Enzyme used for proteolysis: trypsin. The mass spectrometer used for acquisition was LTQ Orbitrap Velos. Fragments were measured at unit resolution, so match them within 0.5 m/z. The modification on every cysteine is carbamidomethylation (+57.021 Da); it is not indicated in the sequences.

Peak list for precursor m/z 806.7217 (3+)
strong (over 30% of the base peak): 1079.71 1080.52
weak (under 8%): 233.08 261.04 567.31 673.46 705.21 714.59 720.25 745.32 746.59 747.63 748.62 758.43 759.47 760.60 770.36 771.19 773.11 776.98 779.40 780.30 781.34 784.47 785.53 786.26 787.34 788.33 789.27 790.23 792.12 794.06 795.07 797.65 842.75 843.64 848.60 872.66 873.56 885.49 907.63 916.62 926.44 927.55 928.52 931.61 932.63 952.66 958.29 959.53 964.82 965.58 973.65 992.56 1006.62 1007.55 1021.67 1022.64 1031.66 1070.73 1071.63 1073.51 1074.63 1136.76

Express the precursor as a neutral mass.
The m/z less the proton mass (1.00728), all multiplied by 3, is 2417.143 Da.

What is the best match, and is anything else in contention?
M(ox)IPDNSLSMVQLFFPDPWHK
Chance of being right: 0.99
Next best: nothing close

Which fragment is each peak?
[(567.31, "y4"), (779.40, "y6"), (973.65, "y16²⁺"), (1079.71, "y18²⁺"), (720.25, "y18³⁺"), (261.04, "b2"), (1070.73, "y18-H2O²⁺"), (233.08, "a2")]

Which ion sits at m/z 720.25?
That peak, m/z 720.25, is y18³⁺: the last 18 residues (PDNSLSMVQLFFPDPWHK), charge 3+.

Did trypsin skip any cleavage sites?
No missed cleavages.

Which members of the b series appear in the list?
b2.

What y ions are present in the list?
y4, y6, y16 and y18.